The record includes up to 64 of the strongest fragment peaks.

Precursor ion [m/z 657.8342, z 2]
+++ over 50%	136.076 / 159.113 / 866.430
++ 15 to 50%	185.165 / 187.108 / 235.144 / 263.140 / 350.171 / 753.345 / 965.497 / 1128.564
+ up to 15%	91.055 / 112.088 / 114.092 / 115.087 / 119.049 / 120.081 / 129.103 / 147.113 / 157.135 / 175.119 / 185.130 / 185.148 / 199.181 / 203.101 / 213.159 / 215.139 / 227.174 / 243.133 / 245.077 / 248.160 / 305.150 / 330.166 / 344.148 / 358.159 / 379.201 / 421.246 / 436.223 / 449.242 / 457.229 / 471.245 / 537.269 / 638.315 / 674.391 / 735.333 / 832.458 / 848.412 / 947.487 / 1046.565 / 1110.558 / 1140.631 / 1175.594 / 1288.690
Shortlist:
  SVYVLDTTGMTK | near certain, 99%
Modifications: none
Share of listed intensity explained: 83%
Fragment matches: Imm-Y = 136.08, a(2)+ = 159.11, y(8)+ = 866.43, int(VY-CO) = 235.14, b(2)+ = 187.11, b(3)+ = 350.17, int(VL-CO) = 185.17, y(7)+ = 753.35, y(9)+ = 965.50, y(10)+ = 1128.56, int(VY) = 263.14, y(6)+ = 638.32, int(VL) = 213.16, y(2)+ = 248.16, y(1)-H2O+ = 129.10, y(9)-H2O+ = 947.49, y(4)+ = 436.22, y(5)+ = 537.27, b(4)+ = 449.24, y(1)+ = 147.11, y(3)+ = 379.20, y(10)-H2O+ = 1110.56, a(4)+ = 421.25, y(8)-H2O+ = 848.41, y(7)-H2O+ = 735.33, int(LDT) = 330.17, int(TT) = 203.10

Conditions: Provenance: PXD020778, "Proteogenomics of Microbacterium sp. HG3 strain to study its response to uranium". Taxon: Microbacterium sp. The sample: strain: HG3. Digestion enzyme: trypsin. Spectrometer: Q Exactive HF.